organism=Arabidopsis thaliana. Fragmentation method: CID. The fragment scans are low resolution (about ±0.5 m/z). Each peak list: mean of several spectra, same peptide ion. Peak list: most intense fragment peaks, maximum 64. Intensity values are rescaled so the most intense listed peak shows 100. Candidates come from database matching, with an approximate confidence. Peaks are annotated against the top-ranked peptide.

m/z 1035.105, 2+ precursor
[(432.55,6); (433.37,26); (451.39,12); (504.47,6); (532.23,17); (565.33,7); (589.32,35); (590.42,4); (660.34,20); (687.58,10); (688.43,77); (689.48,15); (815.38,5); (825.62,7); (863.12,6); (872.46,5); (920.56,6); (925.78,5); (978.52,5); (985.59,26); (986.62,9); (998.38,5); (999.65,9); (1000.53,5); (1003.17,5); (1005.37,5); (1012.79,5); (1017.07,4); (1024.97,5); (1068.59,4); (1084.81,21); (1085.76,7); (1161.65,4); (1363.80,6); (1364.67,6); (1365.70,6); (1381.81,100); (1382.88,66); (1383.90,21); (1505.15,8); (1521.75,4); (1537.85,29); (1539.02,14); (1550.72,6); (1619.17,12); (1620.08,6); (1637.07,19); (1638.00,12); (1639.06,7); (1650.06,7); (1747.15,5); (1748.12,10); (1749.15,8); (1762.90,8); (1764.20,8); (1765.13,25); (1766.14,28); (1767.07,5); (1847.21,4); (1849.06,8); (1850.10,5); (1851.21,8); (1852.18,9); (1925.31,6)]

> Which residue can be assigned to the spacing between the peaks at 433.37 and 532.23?
With a residue mass of 99.07, valine (V) matches the gap of 98.86.

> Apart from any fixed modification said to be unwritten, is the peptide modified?
Yes, the peptide is modified: an iTRAQ 8-plex tag on the N-terminus, carbamidomethylation on C9 and an iTRAQ 8-plex tag on K13.

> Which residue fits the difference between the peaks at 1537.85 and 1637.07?
Spacing 99.22 -> valine (V), residue mass 99.07.

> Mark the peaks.
ion	m/z
y1	451.39
y2	565.33
y4	825.62
y9	1381.81
y11	1537.85
y12	1637.07
b1	433.37
b2	532.23
b3	589.32
b4	688.43
b6	872.46
y9-NH3	1364.67
a2	504.47
a4 or y3-H2O	660.34
y5 or b7	985.59
b8 or y6	1084.81
b3 isotope	590.42
b4 isotope	689.48
y9-NH3 isotope	1365.70
y9 isotope	1382.88
y11 isotope	1539.02
y12 isotope	1638.00

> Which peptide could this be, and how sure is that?
(itraq8)-QVGVPSLVC(cam)FLNK(itraq8)
Conf.: confident

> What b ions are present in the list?
b1, b2, b3, b4 and b6.